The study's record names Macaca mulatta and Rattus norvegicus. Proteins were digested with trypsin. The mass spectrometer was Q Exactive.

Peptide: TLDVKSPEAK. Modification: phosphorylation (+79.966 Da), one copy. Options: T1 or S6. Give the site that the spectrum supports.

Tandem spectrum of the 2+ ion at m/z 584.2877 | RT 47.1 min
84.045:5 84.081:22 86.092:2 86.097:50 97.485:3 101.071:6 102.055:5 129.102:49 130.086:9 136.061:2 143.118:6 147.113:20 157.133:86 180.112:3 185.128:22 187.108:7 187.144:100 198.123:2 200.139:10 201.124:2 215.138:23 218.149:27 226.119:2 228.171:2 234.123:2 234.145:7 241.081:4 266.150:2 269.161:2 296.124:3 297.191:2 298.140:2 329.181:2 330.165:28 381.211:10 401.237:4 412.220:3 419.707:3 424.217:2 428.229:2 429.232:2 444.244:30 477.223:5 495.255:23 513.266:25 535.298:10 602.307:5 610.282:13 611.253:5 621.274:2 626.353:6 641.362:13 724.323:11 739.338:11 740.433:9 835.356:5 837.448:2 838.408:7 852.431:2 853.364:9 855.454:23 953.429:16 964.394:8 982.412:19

Modification at S6 explains b2+ at 215.138, y6+ at 739.338 and y8+ at 953.429; modification at T1 does not. The modification lies on S6, hence TLDVKS(ph)PEAK.

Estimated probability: 0.99
Identified fragments: 84.045 is immonium E-H2O | 84.081 is immonium K-NH3 | 86.097 is immonium L/I | 102.055 is immonium E | 129.102 is y1-H2O+ | 130.086 is y1-NH3+ | 147.113 is y1+ | 187.144 is a2+ | 200.139 is y2-H2O+ | 201.124 is y2-NH3+ | 215.138 is b2+ | 218.149 is y2+ | 228.171 is internal-VK | 298.140 is internal-PEA | 329.181 is y3-H2O+ | 330.165 is b3+ | 401.237 is a4+ | 419.707 is y7++ | 428.229 is y8-H3PO4++ | 429.232 is b4+ | 444.244 is y4+ | 477.223 is y8++ | 513.266 is y5-H3PO4+ | 535.298 is precursor-H3PO4++ | 626.353 is b6-H3PO4+ | 641.362 is y6-H3PO4+ | 724.323 is b6+ | 739.338 is y6+ | 740.433 is y7-H3PO4+ | 838.408 is y7+ | 855.454 is y8-H3PO4+ | 953.429 is y8+